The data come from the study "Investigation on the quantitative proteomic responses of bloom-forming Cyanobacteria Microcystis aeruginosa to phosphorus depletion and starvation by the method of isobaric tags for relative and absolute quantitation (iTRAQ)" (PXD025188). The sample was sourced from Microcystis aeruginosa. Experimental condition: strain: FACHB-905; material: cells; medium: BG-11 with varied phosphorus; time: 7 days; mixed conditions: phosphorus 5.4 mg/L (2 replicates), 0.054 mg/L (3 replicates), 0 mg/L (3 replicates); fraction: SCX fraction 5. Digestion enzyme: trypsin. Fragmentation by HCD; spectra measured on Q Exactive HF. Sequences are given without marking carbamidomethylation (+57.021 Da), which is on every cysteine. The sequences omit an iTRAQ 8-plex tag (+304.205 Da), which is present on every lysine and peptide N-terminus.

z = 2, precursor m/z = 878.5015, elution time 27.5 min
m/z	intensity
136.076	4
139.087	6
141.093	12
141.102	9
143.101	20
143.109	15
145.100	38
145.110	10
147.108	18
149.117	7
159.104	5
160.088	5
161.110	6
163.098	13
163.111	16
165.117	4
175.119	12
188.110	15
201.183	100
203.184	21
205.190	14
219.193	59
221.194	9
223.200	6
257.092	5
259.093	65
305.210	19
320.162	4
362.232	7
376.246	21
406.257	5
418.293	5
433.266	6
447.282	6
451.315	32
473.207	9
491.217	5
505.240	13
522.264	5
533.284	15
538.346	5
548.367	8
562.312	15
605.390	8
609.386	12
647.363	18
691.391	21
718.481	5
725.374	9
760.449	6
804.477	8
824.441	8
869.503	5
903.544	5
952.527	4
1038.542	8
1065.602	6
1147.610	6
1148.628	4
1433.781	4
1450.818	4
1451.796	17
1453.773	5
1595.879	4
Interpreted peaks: 451.315 [y1 +K], 548.367 [y2 +P], 605.390 [y3 +G], 376.246 [b1 +A], 447.282 [b2 +A], 562.312 [b3 +D], 725.374 [b4 +Y], 824.441 [b5 +V], 1038.542 [b7 +VD], 869.503 [parent-H2O²⁺], 136.076 [Imm-Y], 305.210 [cleaved tag]
Peptide matches: {"AADYVVDIGPK": "strong, 90%"}
Elemental formula: C66[13C]14H130N18[15N]2O23
Backbone bonds with an ion: 9 of 10
Protein match: UvrABC system protein A (uvrA, B0JMD4)
Position in protein: 561-571
Taxon: Microcystis aeruginosa
Measured neutral mass: 1754.988 Da
Residues the ladder does not order: V6-D7